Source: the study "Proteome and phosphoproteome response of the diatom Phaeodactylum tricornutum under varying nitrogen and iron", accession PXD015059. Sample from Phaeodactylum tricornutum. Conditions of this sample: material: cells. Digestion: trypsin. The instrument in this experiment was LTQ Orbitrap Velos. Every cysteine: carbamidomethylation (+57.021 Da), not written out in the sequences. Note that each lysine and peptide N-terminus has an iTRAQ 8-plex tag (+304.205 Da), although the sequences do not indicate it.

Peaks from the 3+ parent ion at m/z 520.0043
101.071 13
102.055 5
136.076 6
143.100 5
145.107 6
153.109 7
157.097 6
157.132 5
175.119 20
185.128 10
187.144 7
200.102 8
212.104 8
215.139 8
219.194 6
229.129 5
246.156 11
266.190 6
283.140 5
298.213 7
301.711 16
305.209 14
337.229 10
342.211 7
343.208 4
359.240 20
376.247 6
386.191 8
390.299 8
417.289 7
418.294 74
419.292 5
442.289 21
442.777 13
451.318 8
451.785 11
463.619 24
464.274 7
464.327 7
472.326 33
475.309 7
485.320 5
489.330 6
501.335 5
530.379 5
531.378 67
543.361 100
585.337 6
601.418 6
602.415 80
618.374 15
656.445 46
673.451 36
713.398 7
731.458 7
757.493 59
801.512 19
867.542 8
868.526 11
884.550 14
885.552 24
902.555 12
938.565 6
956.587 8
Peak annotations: {"y1 +R": 175.119, "y2 +A": 246.156, "y3 +L": 359.240, "y4 +I": 472.326, "y5 +A": 543.361, "y6 +L": 656.445, "y7 +T": 757.493, "y8 +Q": 885.552, "y9 +A": 956.587, "b1 +I": 418.294, "b2 +L": 531.378, "b3 +A": 602.415, "b4 +A": 673.451, "b5 +Q": 801.512, "b6 +T": 902.555, "y2-NH3": 229.129, "y3-NH3": 342.211, "y8-H2O": 867.542, "y8-NH3": 868.526, "b6-H2O": 884.550, "a1": 390.299, "internal LA-CO": 157.132, "internal LA": 185.128, "internal TL-CO": 187.144, "internal AQ": 200.102, "internal TL": 215.139, "internal LAI": 298.213, "Imm-Q": 101.071}
Proposed peptide: ILAAQTLAILAR (0.99)
Chemical formula: C64[13C]7H128N19[15N]O18; Theoretical neutral mass: 1556.9921 Da; Precursor mass error: -0.6 ppm; Backbone bonds with an ion: 11 of 11; Precursor neutral mass: 1556.991 Da; Order taken from the database: none